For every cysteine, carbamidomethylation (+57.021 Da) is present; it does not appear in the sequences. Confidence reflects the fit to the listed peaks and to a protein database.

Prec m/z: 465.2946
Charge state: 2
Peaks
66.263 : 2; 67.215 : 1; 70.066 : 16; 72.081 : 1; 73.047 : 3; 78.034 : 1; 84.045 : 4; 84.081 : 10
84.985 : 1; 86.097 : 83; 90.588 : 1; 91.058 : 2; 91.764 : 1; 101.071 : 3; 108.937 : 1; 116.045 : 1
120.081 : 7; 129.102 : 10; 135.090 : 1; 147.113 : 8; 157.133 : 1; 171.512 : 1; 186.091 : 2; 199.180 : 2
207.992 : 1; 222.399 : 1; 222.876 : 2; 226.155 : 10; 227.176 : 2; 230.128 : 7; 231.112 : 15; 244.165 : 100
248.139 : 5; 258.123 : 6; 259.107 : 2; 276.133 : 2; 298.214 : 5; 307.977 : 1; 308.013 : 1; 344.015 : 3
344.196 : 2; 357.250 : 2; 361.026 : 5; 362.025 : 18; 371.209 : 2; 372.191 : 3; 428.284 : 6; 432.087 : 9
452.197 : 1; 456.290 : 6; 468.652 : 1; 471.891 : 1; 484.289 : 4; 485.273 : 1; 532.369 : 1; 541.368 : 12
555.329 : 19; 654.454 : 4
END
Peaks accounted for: 147.113 = y1+, 244.165 = y2+, 357.250 = y3+, 428.284 = y4+, 541.368 = y5+, 654.454 = y6+, 276.133 = b2+, 129.102 = y1-H2O+, 226.155 = y2-H2O+, 258.123 = b2-H2O+, 259.107 = b2-NH3+, 371.209 = b3-H2O+, 372.191 = b3-NH3+, 484.289 = b4-H2O+, 485.273 = b4-NH3+, 555.329 = b5-H2O+, 101.071 = a1+, 248.139 = a2+, 456.290 = precursor-H2O++, 199.180 = int IL-CO, 227.176 = int IL, 298.214 = int ILA, 70.066 = P immonium, 84.045 = Q-NH3 immonium, 84.081 = K-NH3 immonium, 86.097 = L/I immonium, 120.081 = F immonium
Likeliest peptide: QFILAIPK
How sure: 99%
PTMs: none
Elemental formula: C46H76N10O10
Monoisotopic mass: 928.5746 Da
Precursor mass error: +0.1 ppm
Backbone bonds with an ion: 6 of 7
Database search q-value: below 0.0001
Protein match: tRNA-splicing endonuclease (endA2, A0A060HD49)
Neutral mass: 928.575 Da
Residues the ladder does not order: Q1-F2

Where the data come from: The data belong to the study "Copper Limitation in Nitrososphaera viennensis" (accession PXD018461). Organism(s): Nitrososphaera viennensis EN76. Conditions of this sample: strain: EN76; material: cells; treatment: copper limitation (TETA chelator); time: 13 days; extract: TRIzol protein extract. The proteins underwent trypsin digestion. MS/MS acquired on Q Exactive Plus. Multiply charged fragments may be listed at their singly charged m/z, since the data were charge-deconvoluted.